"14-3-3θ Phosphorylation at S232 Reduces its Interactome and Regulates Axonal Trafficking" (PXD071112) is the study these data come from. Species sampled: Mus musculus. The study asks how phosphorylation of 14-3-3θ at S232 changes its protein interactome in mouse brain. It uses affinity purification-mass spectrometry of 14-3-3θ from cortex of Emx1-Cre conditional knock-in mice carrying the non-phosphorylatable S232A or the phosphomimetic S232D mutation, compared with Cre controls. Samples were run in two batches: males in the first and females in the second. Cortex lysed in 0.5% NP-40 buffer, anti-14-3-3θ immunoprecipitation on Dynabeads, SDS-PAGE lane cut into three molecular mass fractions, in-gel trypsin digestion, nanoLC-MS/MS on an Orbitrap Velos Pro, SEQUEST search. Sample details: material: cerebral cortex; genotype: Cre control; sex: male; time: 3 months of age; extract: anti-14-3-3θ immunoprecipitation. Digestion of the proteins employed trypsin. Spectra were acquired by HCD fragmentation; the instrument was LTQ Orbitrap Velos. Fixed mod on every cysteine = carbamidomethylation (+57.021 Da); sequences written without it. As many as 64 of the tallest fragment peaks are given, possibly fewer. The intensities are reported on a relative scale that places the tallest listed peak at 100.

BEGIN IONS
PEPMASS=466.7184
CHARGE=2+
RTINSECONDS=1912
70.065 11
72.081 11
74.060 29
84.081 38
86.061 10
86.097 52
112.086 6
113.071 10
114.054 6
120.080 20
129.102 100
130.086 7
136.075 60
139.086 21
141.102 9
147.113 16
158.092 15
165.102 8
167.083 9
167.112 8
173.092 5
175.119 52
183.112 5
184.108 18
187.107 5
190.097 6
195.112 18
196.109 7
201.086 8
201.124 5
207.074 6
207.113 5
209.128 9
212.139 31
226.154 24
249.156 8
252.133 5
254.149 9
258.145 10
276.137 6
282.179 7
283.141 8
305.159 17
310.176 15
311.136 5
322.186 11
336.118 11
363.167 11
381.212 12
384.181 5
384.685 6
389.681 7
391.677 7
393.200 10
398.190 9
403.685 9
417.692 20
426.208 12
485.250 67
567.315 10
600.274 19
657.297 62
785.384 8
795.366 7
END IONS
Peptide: M[+15.9949]KGDYFR (99%)
Formula: C41H61N11O12S
Calculated mass: 931.4222 Da
Matched intensity: 42%
Backbone bonds with an ion: 6 of 6
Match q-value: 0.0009
Residues the ladder does not order: none
Fragment annotation:
| m/z | ion |
|---|---|
| 84.081 | K-NH3 immonium |
| 112.086 | R-NH3 immonium |
| 120.080 | F immonium |
| 136.075 | Y immonium |
| 158.092 | y1-NH3 |
| 175.119 | y1 |
| 212.139 | b2-CH4SO |
| 276.137 | b2 |
| 305.159 | a3 |
| 322.186 | y2 |
| 336.118 | internal GDY |
| 384.685 | y6-NH3++ |
| 393.200 | y6++ |
| 485.250 | y3 |
| 600.274 | y4 |
| 657.297 | y5 |
| 785.384 | y6 |